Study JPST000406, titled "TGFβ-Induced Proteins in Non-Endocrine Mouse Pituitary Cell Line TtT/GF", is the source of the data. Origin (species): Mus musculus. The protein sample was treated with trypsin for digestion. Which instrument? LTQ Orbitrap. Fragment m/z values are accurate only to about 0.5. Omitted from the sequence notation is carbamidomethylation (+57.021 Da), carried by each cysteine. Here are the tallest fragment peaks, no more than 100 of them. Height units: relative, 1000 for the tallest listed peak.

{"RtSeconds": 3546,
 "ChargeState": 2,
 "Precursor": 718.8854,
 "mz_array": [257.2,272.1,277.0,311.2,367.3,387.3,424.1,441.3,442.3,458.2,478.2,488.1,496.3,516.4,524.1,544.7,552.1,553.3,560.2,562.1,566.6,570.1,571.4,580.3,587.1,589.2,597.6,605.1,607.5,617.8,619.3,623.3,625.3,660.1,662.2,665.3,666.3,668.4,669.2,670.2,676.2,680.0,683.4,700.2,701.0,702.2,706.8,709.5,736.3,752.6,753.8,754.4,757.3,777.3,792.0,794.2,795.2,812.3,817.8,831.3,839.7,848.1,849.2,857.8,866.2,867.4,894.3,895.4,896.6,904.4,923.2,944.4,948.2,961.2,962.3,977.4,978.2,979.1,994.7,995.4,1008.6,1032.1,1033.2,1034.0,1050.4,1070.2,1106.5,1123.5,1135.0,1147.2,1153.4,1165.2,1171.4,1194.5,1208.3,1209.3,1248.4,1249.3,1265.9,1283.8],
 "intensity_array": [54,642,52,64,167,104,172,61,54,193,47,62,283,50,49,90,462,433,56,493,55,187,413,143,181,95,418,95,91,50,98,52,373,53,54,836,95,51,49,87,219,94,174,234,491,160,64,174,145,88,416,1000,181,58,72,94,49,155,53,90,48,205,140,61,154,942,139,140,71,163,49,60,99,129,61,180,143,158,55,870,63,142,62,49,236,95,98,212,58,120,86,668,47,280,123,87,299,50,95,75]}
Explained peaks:
367.3: y3
424.1: b4-H2O
478.2: y4-H2O
496.3: y4
552.1: b5-H2O
562.1: y9(2+)
570.1: b5
597.6: y10(2+)
625.3: y5
665.3: b6-H2O
666.3: b6-H2O isotope
683.4: b6
736.3: y6-H2O
754.4: y6
794.2: b7-H2O
812.3: b7
867.4: y7
923.2: b8-H2O
977.4: y8-H2O
978.2: y8-H2O isotope
995.4: y8
1106.5: y9-NH3
1123.5: y9
1153.4: b10-H2O
1171.4: b10
1194.5: y10
Proposed peptides:
1) ELAQQIEEETIK(+6.02) (confidence 0.99)
Mods: a heavy SILAC label on K12; Molecular formula: C55[13C]6H103N15O24; Precursor mass error: +4.2 ppm; Intensity explained: 45%; Bonds covered: 9 of 11; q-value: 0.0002; Protein: Probable ATP-dependent RNA helicase DDX23 (Ddx23, D3Z0M9); Organism: Mus musculus; Precursor neutral mass: 1435.756 Da; Residues whose order the peaks leave open: E1-L2, I11-K12